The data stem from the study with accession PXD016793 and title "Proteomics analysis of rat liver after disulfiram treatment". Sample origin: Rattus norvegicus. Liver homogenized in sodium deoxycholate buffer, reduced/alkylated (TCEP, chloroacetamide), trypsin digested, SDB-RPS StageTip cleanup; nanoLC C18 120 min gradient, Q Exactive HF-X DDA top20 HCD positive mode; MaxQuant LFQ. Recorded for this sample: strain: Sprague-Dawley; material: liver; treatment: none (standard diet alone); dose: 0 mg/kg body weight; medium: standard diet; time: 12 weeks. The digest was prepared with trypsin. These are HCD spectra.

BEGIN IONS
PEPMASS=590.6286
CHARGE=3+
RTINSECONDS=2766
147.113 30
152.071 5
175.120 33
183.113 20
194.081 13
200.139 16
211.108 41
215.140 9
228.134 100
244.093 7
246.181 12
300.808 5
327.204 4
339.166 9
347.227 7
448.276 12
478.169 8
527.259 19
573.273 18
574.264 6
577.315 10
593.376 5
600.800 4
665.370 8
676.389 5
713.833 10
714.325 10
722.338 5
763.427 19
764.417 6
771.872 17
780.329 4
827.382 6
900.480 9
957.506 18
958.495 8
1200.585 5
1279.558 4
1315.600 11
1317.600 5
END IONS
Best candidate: VQVQDNEGHSVETTVK, 99%
Monoisotopic mass: 1768.8592 Da
Intensity explained: 64%
Backbone bonds with an ion: 13 of 15
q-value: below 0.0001
Stretches of unproven order: V1-Q2, N6-E7
Fragment ions:
* 147.113 = y1
* 200.139 = a2
* 211.108 = b2-NH3
* 228.134 = b2
* 244.093 = internal QD
* 246.181 = y2
* 327.204 = b3
* 347.227 = y3
* 448.276 = y4
* 577.315 = y5
* 600.800 = y11²⁺
* 676.389 = y6
* 713.833 = y13-NH3²⁺
* 722.338 = y13²⁺
* 763.427 = y7
* 771.872 = y14²⁺
* 827.382 = y15-NH3²⁺
* 900.480 = y8
* 957.506 = y9
* 1200.585 = y11
* 1315.600 = y12